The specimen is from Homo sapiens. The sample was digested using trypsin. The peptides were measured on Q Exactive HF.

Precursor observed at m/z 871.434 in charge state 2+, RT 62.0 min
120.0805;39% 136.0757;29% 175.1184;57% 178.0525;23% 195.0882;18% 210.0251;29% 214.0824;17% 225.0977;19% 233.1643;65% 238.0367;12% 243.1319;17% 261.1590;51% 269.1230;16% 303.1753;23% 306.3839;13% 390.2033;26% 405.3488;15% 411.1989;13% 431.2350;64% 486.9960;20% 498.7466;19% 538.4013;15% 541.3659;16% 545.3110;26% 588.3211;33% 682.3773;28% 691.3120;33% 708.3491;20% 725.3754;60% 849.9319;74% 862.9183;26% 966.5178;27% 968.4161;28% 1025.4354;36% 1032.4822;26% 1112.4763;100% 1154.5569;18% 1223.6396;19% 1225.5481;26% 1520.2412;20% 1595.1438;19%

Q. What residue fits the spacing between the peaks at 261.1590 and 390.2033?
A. Spacing 129.0443 -> glutamate (E), residue mass 129.0426.

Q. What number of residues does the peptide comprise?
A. 13 amino acid residues.

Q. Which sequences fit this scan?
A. FLEEEQQLHR[Deamidated]QQR (85%)

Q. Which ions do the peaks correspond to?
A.
mz,ion
175.1184,y1
303.1753,y2
431.2350,y3
588.3211,y4
725.3754,y5
966.5178,y7
1223.6396,y9
261.1590,b2
390.2033,b3
1154.5569,b9
708.3491,y5-NH3
233.1643,a2
862.9183,parent-NH3^2
243.1319,internal LE
120.0805,immonium F

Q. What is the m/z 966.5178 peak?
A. The signal at m/z 966.5178 corresponds to y7, namely the last 7 residues (QLHRQQR), charge 1+.

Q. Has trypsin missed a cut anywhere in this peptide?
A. There are none.

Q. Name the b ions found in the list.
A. b2, b3 and b9.